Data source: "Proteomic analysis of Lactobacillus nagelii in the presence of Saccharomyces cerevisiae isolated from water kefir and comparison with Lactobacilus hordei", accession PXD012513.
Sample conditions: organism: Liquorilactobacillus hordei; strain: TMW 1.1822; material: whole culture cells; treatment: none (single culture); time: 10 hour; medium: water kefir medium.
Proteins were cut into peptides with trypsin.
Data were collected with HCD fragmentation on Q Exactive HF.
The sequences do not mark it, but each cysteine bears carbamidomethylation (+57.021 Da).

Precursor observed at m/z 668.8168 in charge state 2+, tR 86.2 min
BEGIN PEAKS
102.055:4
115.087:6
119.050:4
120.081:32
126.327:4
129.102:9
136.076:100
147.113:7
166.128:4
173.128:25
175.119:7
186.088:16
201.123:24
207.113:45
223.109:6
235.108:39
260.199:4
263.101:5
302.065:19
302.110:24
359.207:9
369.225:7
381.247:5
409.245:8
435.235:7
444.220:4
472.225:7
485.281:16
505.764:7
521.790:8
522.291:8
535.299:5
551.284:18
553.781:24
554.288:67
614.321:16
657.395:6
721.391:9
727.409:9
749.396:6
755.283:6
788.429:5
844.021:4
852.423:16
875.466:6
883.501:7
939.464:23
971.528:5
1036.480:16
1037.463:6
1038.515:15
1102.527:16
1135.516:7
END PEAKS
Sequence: YAYSMGIGSIM[+15.9949]K
Reliability: 99%
Modified residues: oxidation on M11; Precursor error: -0.9 ppm; Matched intensity: 37%; Backbone bonds with an ion: 5 of 11; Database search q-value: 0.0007; Source protein: Glucosamine-6-phosphate deaminase (nagB, A0A3S6QMI4); Position in protein: 170-181; Organism: Liquorilactobacillus hordei; Residues whose order the peaks leave open: Y1-A2, S4-M5, G6-I7, G8-M11
Peak annotations:
136.076  imm. Y
207.113  a2
235.108  b2
939.464  y9
551.284  y5
1102.527  y10
129.102  y1-H2O
721.391  y7
147.113  y1
875.466  y9-CH4SO
657.395  y7-CH4SO
788.429  y8-CH4SO